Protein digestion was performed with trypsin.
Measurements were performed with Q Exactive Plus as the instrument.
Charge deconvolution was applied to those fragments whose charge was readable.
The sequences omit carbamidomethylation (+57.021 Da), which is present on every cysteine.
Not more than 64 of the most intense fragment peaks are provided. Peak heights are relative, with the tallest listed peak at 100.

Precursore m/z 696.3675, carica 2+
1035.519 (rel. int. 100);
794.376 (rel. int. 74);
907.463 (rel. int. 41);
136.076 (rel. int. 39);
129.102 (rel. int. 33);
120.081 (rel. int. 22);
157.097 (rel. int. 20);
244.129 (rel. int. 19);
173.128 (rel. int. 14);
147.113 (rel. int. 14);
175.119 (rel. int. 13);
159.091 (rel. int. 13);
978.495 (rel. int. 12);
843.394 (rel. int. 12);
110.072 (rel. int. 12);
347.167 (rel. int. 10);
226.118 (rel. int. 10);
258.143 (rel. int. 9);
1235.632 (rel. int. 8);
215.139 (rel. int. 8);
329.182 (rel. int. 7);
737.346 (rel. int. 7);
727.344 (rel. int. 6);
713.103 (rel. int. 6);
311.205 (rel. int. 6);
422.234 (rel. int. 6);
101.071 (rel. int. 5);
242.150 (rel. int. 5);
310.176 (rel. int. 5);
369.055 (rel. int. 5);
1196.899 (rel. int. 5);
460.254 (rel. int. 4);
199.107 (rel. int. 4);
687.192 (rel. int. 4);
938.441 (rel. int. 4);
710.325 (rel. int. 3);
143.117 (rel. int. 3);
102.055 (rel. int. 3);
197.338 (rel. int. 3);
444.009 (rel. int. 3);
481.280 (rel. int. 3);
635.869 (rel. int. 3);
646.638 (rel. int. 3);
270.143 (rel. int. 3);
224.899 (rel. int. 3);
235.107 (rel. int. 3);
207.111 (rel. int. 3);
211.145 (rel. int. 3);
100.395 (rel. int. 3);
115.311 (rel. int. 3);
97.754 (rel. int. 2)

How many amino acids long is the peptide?
Length: 14 residues.

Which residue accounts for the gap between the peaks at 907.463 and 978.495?
Gap of 71.032 observed, consistent with residue mass 71.037 for alanine (A).

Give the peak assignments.
y1+ +R (175.119) | y3+ +GD (347.167) | y4+ +I (460.254) | y7+ +GNY (794.376) | y8+ +I (907.463) | y9+ +A (978.495) | y10+ +G (1035.519) | y12+ +SI (1235.632) | b2+ +GV (157.097) | b3+ +S (244.129) | b3-H2O+ (226.118) | a2+ (129.102) | internal-IGA (242.150) | internal-SIG (258.143) | internal-SIGA (329.182) | immonium Y (136.076)

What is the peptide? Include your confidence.
  GVSIGAIGNYIGDR, 99%

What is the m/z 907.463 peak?
The ion at m/z 907.463 is y8+, corresponding to the last 8 residues (IGNYIGDR), charge 1+.

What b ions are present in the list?
b2 and b3.

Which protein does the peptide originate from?
Iron complex outermembrane recepter protein (SAMN05444388_10520, A0A1M5NI94), residues 647 to 660.

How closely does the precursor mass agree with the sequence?
Referenced to the computed m/z of 696.3675, the error is 0.0 ppm.